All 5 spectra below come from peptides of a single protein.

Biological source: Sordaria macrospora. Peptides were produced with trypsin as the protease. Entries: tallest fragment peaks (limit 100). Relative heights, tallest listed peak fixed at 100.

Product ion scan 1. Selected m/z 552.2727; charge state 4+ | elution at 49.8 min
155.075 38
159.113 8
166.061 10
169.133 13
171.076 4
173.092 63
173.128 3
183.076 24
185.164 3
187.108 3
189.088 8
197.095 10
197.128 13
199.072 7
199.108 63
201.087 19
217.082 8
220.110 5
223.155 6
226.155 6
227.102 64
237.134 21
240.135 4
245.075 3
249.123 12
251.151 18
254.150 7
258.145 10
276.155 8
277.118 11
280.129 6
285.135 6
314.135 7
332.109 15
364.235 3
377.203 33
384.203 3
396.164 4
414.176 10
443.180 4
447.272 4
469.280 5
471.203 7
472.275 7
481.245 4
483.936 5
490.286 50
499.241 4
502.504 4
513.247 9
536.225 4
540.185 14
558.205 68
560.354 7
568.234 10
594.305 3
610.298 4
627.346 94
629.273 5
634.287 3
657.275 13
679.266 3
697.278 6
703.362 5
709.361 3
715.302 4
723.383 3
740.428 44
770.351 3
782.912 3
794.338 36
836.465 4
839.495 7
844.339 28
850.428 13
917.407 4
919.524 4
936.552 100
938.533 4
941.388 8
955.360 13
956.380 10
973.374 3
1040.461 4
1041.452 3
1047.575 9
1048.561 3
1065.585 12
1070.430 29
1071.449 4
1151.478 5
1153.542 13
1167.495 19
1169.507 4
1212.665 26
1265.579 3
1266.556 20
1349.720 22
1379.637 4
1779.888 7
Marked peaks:
276.16: y2
377.20: y3
490.29: y4
627.35: y5
740.43: y6
839.50: y7
936.55: y8
1065.59: y9
1212.67: y10
1349.72: y11
1779.89: y15
201.09: b2
258.15: y2-H2O
472.28: y4-H2O
237.13: y4-NH3++
919.52: y8-NH3
1047.58: y9-H2O
1048.56: y9-NH3
183.08: b2-H2O
280.13: b3-H2O
173.09: a2
169.13: internal-PV-CO
189.09: internal-ES-CO
197.13: internal-PV
199.07: internal-ES-H2O
199.11: internal-PE-CO
217.08: internal-ES
223.16: internal-IH-CO
227.10: internal-PE
245.08: internal-ED
249.12: internal-FE-CO
251.15: internal-IH
277.12: internal-FE
285.14: internal-HF
314.14: internal-PES
332.11: internal-SED
364.24: internal-IHL
384.20: internal-VHF
396.16: internal-HFE-H2O
414.18: internal-HFE
443.18: internal-PESE
447.27: internal-PVIH
513.25: internal-VHFE
558.21: internal-PESED
560.35: internal-PVIHL
657.28: internal-PESEDV
Assignment: EAPESEDVHFEPVIHLTEK
Certainty: 0.99
Other possibilities: none close

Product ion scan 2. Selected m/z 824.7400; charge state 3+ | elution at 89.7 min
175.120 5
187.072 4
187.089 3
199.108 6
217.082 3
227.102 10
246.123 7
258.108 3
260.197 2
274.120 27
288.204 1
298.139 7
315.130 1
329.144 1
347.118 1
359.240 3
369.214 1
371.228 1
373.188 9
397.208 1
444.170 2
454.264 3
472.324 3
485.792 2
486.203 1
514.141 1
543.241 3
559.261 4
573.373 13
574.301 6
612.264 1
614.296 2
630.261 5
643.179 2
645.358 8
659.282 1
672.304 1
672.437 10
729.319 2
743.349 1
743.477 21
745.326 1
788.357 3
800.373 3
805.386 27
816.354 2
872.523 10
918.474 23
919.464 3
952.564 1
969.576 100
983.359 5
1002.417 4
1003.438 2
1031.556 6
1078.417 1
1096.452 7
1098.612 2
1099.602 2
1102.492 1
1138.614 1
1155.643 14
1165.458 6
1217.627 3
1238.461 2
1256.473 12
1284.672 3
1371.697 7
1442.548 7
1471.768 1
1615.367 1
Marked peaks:
175.12: y1
288.20: y2
359.24: y3
472.32: y4
573.37: y5
672.44: y6
743.48: y7
872.52: y8
969.58: y9
1098.61: y10
1155.64: y11
1284.67: y12
1371.70: y13
274.12: b2
373.19: b3
559.26: b4
745.33: b6
816.35: b7
1002.42: b9
952.56: y9-NH3
1138.61: y11-NH3
246.12: a2
187.07: internal-N(deam)A
199.11: internal-EP-CO
217.08: internal-SE
227.10: internal-EP
258.11: internal-N(deam)AA
298.14: internal-PEA
329.14: internal-N(deam)AAA
397.21: internal-PEAV
Assignment: SWVWN(deam)AAADVSEGEPEAVTLAIR
Certainty: 0.95
Other possibilities: none close

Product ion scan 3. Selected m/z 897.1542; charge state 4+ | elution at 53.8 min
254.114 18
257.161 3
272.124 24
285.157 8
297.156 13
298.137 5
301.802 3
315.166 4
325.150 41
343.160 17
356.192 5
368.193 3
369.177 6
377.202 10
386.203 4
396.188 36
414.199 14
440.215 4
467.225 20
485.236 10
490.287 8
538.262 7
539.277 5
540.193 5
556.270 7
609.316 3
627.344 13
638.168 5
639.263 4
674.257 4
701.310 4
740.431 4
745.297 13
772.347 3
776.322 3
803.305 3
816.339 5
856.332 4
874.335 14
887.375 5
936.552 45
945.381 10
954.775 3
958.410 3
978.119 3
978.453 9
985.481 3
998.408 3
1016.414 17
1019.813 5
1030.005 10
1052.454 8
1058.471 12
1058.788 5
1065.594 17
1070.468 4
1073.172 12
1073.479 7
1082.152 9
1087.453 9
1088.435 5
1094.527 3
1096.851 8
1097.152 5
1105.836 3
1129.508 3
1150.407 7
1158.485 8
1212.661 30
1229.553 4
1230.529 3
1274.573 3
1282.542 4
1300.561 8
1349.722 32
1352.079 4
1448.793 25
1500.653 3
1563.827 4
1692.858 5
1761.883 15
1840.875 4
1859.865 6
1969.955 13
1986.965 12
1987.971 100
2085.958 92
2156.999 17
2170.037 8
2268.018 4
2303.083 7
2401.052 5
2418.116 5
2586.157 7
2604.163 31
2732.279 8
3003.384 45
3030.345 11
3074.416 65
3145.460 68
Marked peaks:
377.20: y3
490.29: y4
627.34: y5
740.43: y6
936.55: y8
1065.59: y9
1212.66: y10
1349.72: y11
1448.79: y12
1563.83: y13
1692.86: y14
1859.87: y15
2085.96: y17
2157.00: y18
2401.05: y20
3030.35: y26
272.12: b3
343.16: b4
414.20: b5
485.24: b6
556.27: b7
1300.56: b14
1500.65: b16
1070.47: b30+++
1761.88: y15-H3PO4
1987.97: y17-H3PO4
1030.01: y18-H3PO4++
2268.02: y19-H2O
1094.53: y19-H3PO4++
2303.08: y20-H3PO4
2418.12: y21-H3PO4
2604.16: y23-H3PO4
2732.28: y24-H3PO4
3003.38: y27-H3PO4
3074.42: y28-H3PO4
3145.46: y29-H3PO4
254.11: b3-H2O
325.15: b4-H2O
396.19: b5-H2O
467.23: b6-H2O
538.26: b7-H2O
1282.54: b14-H2O
315.17: a4
386.20: a5
285.16: internal-AAAA
638.17: internal-PES(ph)ED
Assignment: EAAAAAAAEKGEDDEAPES(ph)EDVHFEPVIHLTEK
Certainty: 0.98
Other possibilities: none close

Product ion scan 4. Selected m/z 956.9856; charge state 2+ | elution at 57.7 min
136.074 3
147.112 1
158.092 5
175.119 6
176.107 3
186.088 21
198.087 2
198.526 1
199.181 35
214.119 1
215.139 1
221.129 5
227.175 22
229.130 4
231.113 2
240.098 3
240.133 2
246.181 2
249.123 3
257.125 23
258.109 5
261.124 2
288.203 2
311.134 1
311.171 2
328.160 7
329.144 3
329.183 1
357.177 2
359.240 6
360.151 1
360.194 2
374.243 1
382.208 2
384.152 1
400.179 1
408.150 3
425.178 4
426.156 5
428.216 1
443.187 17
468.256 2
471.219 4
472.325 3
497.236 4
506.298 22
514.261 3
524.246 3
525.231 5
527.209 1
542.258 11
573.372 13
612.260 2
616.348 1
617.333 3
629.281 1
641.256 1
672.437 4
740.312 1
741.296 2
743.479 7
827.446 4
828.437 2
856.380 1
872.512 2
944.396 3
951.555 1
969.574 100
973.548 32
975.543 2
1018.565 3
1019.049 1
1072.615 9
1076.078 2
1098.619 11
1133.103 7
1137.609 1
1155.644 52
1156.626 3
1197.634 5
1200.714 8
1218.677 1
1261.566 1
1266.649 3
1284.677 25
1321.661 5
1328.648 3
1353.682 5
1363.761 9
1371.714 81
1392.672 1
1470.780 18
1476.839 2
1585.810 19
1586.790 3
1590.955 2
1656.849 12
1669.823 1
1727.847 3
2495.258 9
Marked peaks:
175.12: y1
288.20: y2
359.24: y3
472.33: y4
573.37: y5
672.44: y6
743.48: y7
872.51: y8
969.57: y9
1098.62: y10
1155.64: y11
1284.68: y12
1371.71: y13
1470.78: y14
1585.81: y15
1656.85: y16
186.09: b2
257.13: b3
328.16: b4
443.19: b5
542.26: b6
629.28: b7
944.40: b10
951.56: y9-H2O
240.10: b3-NH3
311.13: b4-NH3
425.18: b5-H2O
426.16: b5-NH3
524.25: b6-H2O
525.23: b6-NH3
612.26: b7-NH3
740.31: b8-H2O
741.30: b8-NH3
158.09: a2
229.13: a3
514.26: a6
214.12: internal-AAA
215.14: internal-TL
258.11: internal-AAD
329.14: internal-AAAD
357.18: internal-AADV
Assignment: NAAADVSEGEPEAVTLAIR
Certainty: 0.99
Other possibilities: none close

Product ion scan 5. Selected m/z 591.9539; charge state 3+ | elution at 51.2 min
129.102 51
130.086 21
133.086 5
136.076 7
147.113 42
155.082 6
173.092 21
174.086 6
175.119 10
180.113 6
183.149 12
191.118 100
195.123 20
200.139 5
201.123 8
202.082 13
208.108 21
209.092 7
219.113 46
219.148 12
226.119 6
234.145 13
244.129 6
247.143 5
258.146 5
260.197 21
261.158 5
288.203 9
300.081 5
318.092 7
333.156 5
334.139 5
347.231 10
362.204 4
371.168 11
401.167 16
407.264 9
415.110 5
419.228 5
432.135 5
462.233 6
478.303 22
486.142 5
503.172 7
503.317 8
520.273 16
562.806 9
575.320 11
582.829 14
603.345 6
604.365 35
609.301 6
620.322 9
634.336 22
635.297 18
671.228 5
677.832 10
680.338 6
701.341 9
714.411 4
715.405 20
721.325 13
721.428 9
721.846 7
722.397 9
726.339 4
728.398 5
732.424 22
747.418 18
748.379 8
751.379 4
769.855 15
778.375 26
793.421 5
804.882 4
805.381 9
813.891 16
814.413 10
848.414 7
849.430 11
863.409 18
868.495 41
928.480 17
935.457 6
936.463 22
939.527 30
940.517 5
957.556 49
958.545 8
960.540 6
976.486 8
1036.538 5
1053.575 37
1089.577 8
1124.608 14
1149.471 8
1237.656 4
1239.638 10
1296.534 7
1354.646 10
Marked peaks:
147.11: y1
260.20: y2
407.26: y3
478.30: y4
721.43: y6
868.50: y7
939.53: y8
1053.58: y9
1124.61: y10
562.81: y10++
1239.64: y11
620.32: y11++
1354.65: y12
677.83: y12++
778.38: y14++
813.89: y15++
219.11: b2
333.16: b3
1296.53: b12
129.10: y1-H2O
130.09: y1-NH3
575.32: y5-H2O
1036.54: y9-NH3
769.86: y14-NH3++
804.88: y15-H2O++
191.12: a2
174.09: internal-NS-CO
202.08: internal-NS
244.13: internal-KD
261.16: internal-FI
300.08: internal-SDN(deam)-H2O
318.09: internal-SDN(deam)
334.14: internal-DAF
432.14: internal-NSDN(deam)
462.23: internal-AFKD
Assignment: FANSDN(deam)ANAFKDAFIK
Certainty: 0.98
Other possibilities: none close

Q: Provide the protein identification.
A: RanBD1 domain-containing protein (SMACR_01879, A0A8S8ZYP0).

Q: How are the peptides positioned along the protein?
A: EAAAAAAAEKGEDDEAPESEDVHFEPVIHLTEK (67-99), EAPESEDVHFEPVIHLTEK (81-99), SWVWNAAADVSEGEPEAVTLAIR (181-203), NAAADVSEGEPEAVTLAIR (185-203), FANSDNANAFKDAFIK (204-219).

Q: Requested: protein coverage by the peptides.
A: Sequence coverage is 29% (72 of 250 residues).